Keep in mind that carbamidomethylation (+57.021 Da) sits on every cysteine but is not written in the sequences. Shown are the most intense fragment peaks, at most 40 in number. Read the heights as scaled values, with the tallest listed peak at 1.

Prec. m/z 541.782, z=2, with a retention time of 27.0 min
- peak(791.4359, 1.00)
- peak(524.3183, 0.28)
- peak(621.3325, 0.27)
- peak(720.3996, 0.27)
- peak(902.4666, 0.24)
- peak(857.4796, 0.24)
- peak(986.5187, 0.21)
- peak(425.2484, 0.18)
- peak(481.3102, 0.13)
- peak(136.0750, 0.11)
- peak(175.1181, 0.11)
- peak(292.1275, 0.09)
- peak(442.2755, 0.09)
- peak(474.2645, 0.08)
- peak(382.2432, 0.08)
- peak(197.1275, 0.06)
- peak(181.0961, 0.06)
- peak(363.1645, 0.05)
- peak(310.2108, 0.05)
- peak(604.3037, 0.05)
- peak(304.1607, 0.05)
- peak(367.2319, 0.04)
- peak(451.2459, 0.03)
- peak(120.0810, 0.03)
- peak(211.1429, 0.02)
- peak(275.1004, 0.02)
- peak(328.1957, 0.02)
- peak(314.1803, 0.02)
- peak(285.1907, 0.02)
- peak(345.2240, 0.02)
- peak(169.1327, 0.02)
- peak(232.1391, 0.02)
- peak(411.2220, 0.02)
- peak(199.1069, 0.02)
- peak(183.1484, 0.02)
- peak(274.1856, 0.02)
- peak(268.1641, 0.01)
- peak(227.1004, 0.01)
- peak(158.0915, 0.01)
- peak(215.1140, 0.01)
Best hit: YQAVFGLER
Chance of being right: 0.99
PTMs: none | Chemical formula: C50H75N13O14 | Monoisotopic mass: 1081.5556 Da | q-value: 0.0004 | Residues the ladder does not order: Y1-Q2, G6-L7
Marked peaks:
m/z 175.1181: y1
m/z 304.1607: y2
m/z 474.2645: y4
m/z 621.3325: y5
m/z 720.3996: y6
m/z 791.4359: y7
m/z 292.1275: b2
m/z 363.1645: b3
m/z 158.0915: y1-NH3
m/z 604.3037: y5-NH3
m/z 902.4666: y8-NH3
m/z 451.2459: y8-H2O^2
m/z 275.1004: b2-NH3
m/z 120.0810: immonium F
m/z 136.0750: immonium Y

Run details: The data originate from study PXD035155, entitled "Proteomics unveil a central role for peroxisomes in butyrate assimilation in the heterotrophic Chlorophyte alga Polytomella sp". Sample organism: Polytomella sp. SAG 198.80. Conditions of this sample: strain: SAG 198.80; material: cells; medium: HAP medium with acetate (1 gC/L); time: exponential growth phase. enzyme=trypsin. The instrument was Q Exactive HF.